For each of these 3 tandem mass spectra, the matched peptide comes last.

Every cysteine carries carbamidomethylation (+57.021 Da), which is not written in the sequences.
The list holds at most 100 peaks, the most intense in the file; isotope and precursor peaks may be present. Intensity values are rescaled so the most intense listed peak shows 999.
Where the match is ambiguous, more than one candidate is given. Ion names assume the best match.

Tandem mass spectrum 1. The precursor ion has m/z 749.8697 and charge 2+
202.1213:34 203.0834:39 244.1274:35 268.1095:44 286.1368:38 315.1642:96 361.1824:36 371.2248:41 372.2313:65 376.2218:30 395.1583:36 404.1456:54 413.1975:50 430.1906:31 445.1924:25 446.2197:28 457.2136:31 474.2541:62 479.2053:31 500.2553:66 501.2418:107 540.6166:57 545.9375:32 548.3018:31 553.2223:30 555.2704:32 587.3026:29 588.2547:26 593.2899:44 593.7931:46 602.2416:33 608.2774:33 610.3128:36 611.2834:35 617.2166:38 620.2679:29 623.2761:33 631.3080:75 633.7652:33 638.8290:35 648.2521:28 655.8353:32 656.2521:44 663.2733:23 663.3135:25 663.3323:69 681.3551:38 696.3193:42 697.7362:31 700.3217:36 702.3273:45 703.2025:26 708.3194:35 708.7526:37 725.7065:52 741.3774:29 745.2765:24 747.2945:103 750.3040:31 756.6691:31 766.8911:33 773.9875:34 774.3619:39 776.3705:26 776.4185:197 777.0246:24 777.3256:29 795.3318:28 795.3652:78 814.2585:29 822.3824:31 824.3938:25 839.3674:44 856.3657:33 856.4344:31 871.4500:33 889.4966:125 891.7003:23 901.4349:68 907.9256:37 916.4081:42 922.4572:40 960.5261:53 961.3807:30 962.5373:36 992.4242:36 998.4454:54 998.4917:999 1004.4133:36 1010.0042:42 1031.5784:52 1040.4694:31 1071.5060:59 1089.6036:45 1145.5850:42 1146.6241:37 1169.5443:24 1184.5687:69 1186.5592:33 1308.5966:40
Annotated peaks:
ion	m/z
y4	376.2218
y6	610.3128
y9	901.4349
y10	998.4917
y11	1184.5687
b3	315.1642
b4	501.2418
y6-NH3	593.2899
internal-PGAYAY	623.2761
First choice: SNLWPGAYAYATGK [90%]

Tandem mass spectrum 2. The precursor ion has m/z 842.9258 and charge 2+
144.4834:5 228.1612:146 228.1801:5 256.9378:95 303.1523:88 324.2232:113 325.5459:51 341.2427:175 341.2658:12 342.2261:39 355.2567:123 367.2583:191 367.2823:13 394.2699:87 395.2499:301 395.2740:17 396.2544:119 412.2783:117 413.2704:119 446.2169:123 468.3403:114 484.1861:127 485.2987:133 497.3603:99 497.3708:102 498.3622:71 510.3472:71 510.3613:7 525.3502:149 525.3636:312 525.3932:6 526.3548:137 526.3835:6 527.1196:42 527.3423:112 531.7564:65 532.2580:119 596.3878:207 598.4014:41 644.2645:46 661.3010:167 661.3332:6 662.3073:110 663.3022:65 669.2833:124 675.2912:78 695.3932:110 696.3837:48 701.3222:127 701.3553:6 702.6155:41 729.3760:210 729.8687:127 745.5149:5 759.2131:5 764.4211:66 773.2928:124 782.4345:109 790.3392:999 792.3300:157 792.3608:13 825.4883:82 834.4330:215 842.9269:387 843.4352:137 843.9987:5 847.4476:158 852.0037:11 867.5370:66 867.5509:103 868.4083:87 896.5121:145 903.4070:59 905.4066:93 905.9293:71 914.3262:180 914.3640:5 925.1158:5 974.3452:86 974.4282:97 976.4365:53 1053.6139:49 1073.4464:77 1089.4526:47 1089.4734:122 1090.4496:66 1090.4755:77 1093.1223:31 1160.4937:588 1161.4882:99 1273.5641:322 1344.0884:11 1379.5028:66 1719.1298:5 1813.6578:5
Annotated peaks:
ion	m/z
y4	532.2580
y5	661.3010
y6	790.3392
y7	903.4070
y9	1089.4734
y13²⁺	729.3760
b5	525.3502
b6	596.3878
b8	782.4345
y5-NH3	644.2645
y6-NH3	773.2928
b8-H2O	764.4211
prec-NH3²⁺	834.4330
y5+i	662.3073
y9+i	1090.4755
First choice: QVIALADAIEENQDR [90%]

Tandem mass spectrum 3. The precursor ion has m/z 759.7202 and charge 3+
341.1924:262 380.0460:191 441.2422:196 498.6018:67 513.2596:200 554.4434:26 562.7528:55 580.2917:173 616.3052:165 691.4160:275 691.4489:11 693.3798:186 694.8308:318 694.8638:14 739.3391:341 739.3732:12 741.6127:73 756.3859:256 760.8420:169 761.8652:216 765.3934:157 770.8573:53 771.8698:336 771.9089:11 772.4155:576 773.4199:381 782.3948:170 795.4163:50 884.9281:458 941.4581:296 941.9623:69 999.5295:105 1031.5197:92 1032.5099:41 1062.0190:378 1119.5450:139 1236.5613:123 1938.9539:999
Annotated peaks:
ion	m/z
y3	341.1924
y7	772.4155
y9	1031.5197
y14²⁺	770.8573
y16²⁺	884.9281
y17²⁺	941.4581
y18	1938.9539
y20²⁺	1062.0190
y14-H2O²⁺	761.8652
y7+i	773.4199
y17²⁺+i	941.9623
First choice: GPAIGIDLGTTYSCVGVFQHGK [90%]

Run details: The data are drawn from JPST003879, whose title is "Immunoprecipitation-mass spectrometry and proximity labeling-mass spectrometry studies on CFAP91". The analysed material came from Mus musculus. The study asks which proteins interact with or lie close to the radial spoke 3 protein CFAP91 in mouse testis and sperm. Testis lysates from wild-type mice and from Cfap91 knockout mice rescued with a CFAP91-BioID2-3xFLAG transgene were immunoprecipitated with anti-FLAG. Sperm from the same genotypes were biotin-labelled and streptavidin pull-downs were analysed by LC-MS/MS. Protease: trypsin.